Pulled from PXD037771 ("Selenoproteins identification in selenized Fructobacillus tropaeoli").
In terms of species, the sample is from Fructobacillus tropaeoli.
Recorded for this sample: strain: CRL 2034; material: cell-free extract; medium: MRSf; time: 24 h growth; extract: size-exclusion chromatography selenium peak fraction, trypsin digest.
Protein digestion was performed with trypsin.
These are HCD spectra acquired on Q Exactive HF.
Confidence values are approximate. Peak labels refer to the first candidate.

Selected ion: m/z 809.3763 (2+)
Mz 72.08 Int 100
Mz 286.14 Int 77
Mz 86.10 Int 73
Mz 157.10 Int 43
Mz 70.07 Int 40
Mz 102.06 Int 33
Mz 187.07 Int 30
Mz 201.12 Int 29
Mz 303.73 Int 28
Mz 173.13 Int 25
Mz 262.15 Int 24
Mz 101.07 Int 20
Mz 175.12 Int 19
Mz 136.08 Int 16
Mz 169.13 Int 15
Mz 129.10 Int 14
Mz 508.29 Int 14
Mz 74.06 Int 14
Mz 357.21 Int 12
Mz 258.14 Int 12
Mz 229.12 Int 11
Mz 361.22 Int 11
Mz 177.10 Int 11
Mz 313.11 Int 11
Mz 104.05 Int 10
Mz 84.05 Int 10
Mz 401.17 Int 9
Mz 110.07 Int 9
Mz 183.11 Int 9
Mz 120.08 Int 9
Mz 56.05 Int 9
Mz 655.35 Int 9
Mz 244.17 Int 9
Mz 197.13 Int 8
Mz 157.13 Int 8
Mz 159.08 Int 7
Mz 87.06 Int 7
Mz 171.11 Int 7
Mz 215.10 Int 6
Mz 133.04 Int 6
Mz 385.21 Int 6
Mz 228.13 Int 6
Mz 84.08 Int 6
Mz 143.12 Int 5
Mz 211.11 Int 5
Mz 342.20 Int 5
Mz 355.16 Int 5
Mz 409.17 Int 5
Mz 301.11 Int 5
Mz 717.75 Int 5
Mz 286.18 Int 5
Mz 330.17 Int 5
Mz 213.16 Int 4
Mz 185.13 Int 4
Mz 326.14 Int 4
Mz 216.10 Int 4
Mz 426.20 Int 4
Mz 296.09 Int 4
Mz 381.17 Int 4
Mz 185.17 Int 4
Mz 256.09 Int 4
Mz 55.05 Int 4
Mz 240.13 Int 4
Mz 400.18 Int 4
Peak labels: y1 +R 175.12, y2 +S 262.15, y3 +V 361.22, y4 +F 508.29, y5 +F 655.35, b2 +VG 157.10, b3 +E 286.14, b4 +V 385.21, a2 129.10, a3 258.14, a4 357.21, int(DGQ) 301.11, int(GEVD) 401.17, immonium V 72.08, immonium E-H2O 84.05, immonium Q 101.07, immonium E 102.06, immonium F 120.08, immonium Y 136.08
Top candidate: VGEVDGQDYFFVSR (good, 90%)
Modified residues: none | Chemical formula: C73H104N18O24 | Calculated mass: 1616.7471 Da | Error: -5.6 ppm | Explained intensity: 48% | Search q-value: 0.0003 | Protein match: Guanylate kinase (gmk, A0ABN9YTQ3) | Observed mass: 1616.738 Da | Residues whose order the peaks leave open: V1-G2, D5-Y9